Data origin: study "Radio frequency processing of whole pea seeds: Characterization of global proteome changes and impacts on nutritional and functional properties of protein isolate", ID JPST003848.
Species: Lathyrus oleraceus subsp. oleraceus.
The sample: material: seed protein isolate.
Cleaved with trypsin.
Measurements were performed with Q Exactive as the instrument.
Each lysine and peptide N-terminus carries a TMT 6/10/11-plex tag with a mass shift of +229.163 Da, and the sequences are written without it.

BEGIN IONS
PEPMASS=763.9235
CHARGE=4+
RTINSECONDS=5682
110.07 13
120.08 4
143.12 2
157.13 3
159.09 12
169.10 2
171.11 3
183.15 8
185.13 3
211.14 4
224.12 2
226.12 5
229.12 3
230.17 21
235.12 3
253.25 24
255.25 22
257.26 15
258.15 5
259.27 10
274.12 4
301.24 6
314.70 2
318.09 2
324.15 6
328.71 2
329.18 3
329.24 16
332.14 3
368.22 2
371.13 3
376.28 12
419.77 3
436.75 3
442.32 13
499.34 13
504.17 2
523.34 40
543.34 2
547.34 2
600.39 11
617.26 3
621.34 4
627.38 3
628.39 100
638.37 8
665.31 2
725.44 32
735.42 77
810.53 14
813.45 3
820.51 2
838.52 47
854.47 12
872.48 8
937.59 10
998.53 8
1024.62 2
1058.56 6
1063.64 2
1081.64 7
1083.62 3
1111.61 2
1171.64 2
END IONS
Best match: VIGEPIVSGLALDDSWLWHPDFK
Assignment confidence: 0.99
PTMs: only the fixed ones | Molecular formula: C139[13C]8H220N30[15N]2O38 | Precursor mass error: +5.7 ppm | Intensity explained: 82% | From protein: dihydropyrimidinase (KIW84_020590, A0A9D4Y5X2) | Taxon: Pisum sativum | Stretches of unproven order: L10-W16
Peaks accounted for:
| m/z | ion |
|---|---|
| 376.28 | y1+ |
| 523.34 | y2+ |
| 638.37 | y3+ |
| 735.42 | y4+ |
| 368.22 | y4++ |
| 872.48 | y5+ |
| 436.75 | y5++ |
| 1058.56 | y6+ |
| 1171.64 | y7+ |
| 329.24 | b1+ |
| 442.32 | b2+ |
| 499.34 | b3+ |
| 628.39 | b4+ |
| 725.44 | b5+ |
| 838.52 | b6+ |
| 937.59 | b7+ |
| 1024.62 | b8+ |
| 1081.64 | b9+ |
| 621.34 | y3-NH3+ |
| 854.47 | y5-H2O+ |
| 820.51 | b6-H2O+ |
| 1063.64 | b9-H2O+ |
| 301.24 | a1+ |
| 600.39 | a4+ |
| 810.53 | a6+ |
| 143.12 | int IG-CO |
| 157.13 | int LA-CO |
| 171.11 | int IG |
| 183.15 | int PI-CO |
| 185.13 | int LA |
| 211.14 | int PI |
| 229.12 | int LD |
| 235.12 | int HP |
| 258.15 | int SGL |
| 274.12 | int SW |
| 318.09 | int DDS |
| 324.15 | int WH |
| 329.18 | int SGLA |
| 504.17 | int DDSW |
| 110.07 | immonium H |
| 120.08 | immonium F |
| 159.09 | immonium W |
| 230.17 | whole tag |